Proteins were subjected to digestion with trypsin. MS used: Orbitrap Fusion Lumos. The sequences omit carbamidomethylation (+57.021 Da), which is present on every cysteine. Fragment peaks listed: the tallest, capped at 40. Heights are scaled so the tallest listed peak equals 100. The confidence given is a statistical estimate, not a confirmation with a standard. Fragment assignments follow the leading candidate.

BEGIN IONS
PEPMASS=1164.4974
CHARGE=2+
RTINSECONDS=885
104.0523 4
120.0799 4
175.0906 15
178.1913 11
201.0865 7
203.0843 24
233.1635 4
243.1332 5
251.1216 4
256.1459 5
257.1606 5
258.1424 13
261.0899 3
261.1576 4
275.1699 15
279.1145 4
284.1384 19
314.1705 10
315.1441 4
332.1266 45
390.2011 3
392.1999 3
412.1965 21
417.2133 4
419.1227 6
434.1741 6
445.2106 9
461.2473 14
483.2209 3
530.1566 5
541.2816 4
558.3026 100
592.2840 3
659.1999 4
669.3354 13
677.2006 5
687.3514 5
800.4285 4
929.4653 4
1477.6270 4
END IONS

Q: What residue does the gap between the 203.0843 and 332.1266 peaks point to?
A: The peaks are 129.0423 apart, matching glutamate (E) with residue mass 129.0426.

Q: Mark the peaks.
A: [(104.0523, "imm. M"), (120.0799, "imm. F"), (175.0906, "a_2"), (201.0865, "internal AE"), (203.0843, "b_2"), (233.1635, "internal LF-CO"), (243.1332, "internal EL"), (251.1216, "internal FM-CO"), (256.1459, "internal PW-CO"), (257.1606, "y_2-H2O"), (258.1424, "y_2-NH3"), (261.0899, "internal ME"), (261.1576, "internal LF"), (275.1699, "y_2"), (279.1145, "internal FM"), (284.1384, "internal PW"), (314.1705, "internal AEL"), (315.1441, "internal WQ"), (332.1266, "b_3"), (390.2011, "internal ELF"), (392.1999, "internal LFM"), (412.1965, "internal PWQ"), (417.2133, "a_4"), (419.1227, "internal ECE"), (445.2106, "b_4"), (461.2473, "y_3"), (541.2816, "y_4-NH3"), (558.3026, "y_4"), (592.2840, "b_5"), (669.3354, "y_5-H2O"), (687.3514, "y_5"), (800.4285, "y_6"), (929.4653, "y_7")]

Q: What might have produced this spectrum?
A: MAELFMECEEEELEPWQK (confidence 99%)

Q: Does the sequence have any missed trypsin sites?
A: None.

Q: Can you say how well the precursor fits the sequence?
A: With a calculated m/z of 1164.4971, the error comes to +0.3 ppm.